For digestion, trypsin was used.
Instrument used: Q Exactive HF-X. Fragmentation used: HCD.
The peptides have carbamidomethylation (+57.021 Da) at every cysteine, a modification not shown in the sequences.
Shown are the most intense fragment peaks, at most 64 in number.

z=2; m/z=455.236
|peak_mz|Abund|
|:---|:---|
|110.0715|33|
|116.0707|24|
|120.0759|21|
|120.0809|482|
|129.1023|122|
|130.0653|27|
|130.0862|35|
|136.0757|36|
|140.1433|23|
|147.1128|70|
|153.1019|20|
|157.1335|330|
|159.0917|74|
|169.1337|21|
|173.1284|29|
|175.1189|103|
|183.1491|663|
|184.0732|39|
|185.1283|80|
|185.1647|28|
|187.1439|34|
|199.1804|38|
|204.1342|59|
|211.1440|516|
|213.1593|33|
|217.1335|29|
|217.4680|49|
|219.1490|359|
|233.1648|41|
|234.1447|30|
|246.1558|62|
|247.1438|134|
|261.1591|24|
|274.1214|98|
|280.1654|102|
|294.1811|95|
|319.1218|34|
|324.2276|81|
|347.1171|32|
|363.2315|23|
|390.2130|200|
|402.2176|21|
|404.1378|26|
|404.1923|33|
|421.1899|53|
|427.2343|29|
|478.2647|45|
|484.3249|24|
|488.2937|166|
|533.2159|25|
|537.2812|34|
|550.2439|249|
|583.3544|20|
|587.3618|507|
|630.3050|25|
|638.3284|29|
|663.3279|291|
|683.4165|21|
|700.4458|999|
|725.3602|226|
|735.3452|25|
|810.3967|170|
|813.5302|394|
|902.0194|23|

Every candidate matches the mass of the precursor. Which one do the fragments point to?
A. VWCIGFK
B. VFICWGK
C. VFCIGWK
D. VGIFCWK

B; VFICWGK. Matched fragment ions of the b and y series: 3 for A, 7 for B, 5 for C and 2 for D.

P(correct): 99%
Assignments: 120.0809 (F immonium), 129.1023 (y1-H2O), 130.0862 (y1-NH3), 147.1128 (y1), 159.0917 (W immonium), 204.1342 (y2), 219.1490 (a2), 247.1438 (b2), 390.2130 (y3), 404.1378 (int(CWG)), 421.1899 (int(FIC)), 533.2159 (y4-NH3), 550.2439 (y4), 663.3279 (y5), 810.3967 (y6)